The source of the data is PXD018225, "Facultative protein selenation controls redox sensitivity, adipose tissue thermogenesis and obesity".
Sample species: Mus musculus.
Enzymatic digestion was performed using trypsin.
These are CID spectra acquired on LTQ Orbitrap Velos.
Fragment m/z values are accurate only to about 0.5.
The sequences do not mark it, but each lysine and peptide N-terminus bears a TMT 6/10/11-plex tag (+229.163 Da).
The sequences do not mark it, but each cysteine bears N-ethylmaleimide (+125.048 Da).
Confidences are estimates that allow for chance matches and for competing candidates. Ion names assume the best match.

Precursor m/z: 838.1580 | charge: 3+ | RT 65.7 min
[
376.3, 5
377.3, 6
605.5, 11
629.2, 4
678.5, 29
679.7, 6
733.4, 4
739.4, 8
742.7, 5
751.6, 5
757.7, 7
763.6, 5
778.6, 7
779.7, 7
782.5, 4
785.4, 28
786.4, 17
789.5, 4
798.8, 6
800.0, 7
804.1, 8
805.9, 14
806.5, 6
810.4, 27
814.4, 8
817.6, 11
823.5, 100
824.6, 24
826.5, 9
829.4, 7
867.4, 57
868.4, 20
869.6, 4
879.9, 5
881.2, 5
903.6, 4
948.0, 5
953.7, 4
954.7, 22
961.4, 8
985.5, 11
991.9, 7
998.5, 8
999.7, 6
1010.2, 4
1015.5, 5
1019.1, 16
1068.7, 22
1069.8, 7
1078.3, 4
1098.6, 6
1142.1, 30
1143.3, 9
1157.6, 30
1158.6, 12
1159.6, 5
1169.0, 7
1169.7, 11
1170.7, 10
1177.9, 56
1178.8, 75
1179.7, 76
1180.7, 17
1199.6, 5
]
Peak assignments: 376.3: y1; 377.3: b1; 605.5: b3; 678.5: b7++; 733.4: y2; 823.5: y7++; 867.4: b5; 868.4: b5 isotope; 954.7: y9++; 961.4: y3; 998.5: b6; 1019.1: y10++; 1068.7: y11++; 1157.6: y5; 1158.6: y5 isotope
Call: FVEFDMKPVCKK (confidence 99%)
Modifications: only the fixed ones | Bonds covered: 9 of 11 | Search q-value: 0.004 | Protein match: LIM and senescent cell antigen-like-containing domain protein 1 (Lims1, Q99JW4) | Residues the ladder does not order: F4-D5, P8-V9